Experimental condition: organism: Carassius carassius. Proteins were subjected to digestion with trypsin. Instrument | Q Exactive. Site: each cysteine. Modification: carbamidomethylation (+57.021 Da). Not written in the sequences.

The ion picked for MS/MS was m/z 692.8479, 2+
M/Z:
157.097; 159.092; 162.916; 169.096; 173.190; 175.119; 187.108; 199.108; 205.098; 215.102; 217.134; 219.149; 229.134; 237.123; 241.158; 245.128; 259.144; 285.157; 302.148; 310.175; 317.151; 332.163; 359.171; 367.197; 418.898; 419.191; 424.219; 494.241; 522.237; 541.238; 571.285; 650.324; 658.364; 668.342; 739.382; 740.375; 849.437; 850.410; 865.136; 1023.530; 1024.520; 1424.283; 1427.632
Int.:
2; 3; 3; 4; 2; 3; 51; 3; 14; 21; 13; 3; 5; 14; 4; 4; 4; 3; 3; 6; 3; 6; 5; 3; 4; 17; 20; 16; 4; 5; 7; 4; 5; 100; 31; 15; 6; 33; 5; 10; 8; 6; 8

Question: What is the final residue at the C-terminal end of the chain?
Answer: The residue is lysine (K).

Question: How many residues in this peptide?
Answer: Its length is 13 residues.

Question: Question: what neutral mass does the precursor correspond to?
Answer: It comes to 1383.681 Da, via (m/z − 1.00728) × 2.

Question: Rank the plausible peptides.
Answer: DVFGVQAPFGGYK
Confidence: 0.99
Close rivals: n/a

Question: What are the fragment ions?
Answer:
157.097	internal GV
169.096	internal AP
187.108	a2
205.098	internal FG
215.102	b2
217.134	internal PF-CO
245.128	internal PF
285.157	internal GVQ
302.148	internal PFG
310.175	y2
359.171	internal PFGG
367.197	y3
419.191	b4
424.219	y4
522.237	internal PFGGY
571.285	y5
668.342	y6
739.382	y7
850.410	y8-NH3
1023.530	y10

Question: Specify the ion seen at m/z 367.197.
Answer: m/z 367.197 represents y3, namely the last 3 residues (GYK), charge 1+.

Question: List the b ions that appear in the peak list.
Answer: b2 and b4.

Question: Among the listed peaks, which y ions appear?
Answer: y2, y3, y4, y5, y6, y7 and y10.